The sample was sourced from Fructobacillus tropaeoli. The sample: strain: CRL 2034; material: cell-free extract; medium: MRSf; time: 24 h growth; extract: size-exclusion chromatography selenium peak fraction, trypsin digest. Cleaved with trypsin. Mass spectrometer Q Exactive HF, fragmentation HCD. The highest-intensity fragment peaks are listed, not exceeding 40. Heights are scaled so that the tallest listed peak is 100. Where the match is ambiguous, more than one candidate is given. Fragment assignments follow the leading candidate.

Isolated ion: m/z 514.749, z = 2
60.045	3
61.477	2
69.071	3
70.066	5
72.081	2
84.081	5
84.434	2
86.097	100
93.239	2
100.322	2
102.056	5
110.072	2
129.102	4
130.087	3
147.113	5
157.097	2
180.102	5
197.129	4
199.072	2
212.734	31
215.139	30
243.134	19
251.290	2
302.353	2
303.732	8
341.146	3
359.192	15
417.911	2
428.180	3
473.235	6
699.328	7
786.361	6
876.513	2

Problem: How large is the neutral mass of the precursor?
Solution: 1027.483 Da, which is the difference m/z − 1.00728 multiplied by 2.

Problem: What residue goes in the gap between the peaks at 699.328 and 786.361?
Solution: With a residue mass of 87.032, serine (S) matches the gap of 87.033.

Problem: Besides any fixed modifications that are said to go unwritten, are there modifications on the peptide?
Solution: Negative.

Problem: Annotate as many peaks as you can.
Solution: y1 (147.113), y3 (359.192), y4 (473.235), y6 (699.328), y7 (786.361), b2 (243.134), y1-H2O (129.102), y1-NH3 (130.087), a2 (215.139), PEN internal (341.146), SPEN internal (428.180), imm(S) (60.045), imm(P) (70.066), imm(K-NH3) (84.081), imm(L/I) (86.097), imm(E) (102.056)

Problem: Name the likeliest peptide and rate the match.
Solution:
1. IESPENPDK (prob. 99%)